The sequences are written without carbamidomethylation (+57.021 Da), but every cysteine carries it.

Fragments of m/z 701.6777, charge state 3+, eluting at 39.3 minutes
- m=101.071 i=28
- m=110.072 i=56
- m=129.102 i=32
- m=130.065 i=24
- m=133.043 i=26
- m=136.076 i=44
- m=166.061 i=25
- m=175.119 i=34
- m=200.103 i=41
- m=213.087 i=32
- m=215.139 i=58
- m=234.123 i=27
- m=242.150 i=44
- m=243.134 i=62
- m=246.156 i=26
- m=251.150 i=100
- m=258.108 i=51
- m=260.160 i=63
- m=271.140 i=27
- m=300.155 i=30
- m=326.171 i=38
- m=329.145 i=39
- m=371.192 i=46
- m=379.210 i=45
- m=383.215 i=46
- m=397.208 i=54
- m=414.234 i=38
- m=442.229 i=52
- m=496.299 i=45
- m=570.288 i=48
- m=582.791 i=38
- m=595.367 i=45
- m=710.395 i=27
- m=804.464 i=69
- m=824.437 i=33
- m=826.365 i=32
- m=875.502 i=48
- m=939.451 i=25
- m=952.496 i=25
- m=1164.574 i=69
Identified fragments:
251.15 → b2
1164.57 → y10
110.07 → imm H
442.23 → int(NDVI)
383.22 → y3
595.37 → y5
496.30 → y4
379.21 → b3
329.15 → int(NDV)
326.17 → int(LPD)
582.79 → y10^2
175.12 → y1
824.44 → y7
826.37 → b6
101.07 → imm Q
710.40 → y6
133.04 → imm C(cam)
246.16 → y2
939.45 → b7
952.50 → y8
Candidate sequences:
#1 LHQWTCLPDQNDVIHAR, probability 0.99
Elemental formula: C91H139N29O27S; Monoisotopic mass: 2102.0116 Da; Mass error: -0.2 ppm; Cleavages seen: 12 of 16; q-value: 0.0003; Protein's organism: Mus musculus; Observed mass: 2102.011 Da; Specificity: one end was not made by the enzyme

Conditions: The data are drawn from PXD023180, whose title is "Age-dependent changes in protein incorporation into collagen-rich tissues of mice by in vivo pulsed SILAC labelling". Sample source (organism): Mus musculus. Male mice were fed a heavy-lysine SILAC diet for 3-week pulses at different ages (weaning to 7 weeks, with or without a 3-week light chase; 12–15 weeks; 42–45 weeks). The study measured new protein incorporation into cartilage, bone, skin and plasma to follow proteome turnover during skeletal growth and ageing. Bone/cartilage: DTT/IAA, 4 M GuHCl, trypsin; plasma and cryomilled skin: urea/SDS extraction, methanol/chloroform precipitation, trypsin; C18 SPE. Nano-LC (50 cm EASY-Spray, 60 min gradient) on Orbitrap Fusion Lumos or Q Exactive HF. Sample details: treatment: pulsed SILAC heavy lysine diet. The digesting enzyme was trypsin. The data were collected using HCD fragmentation.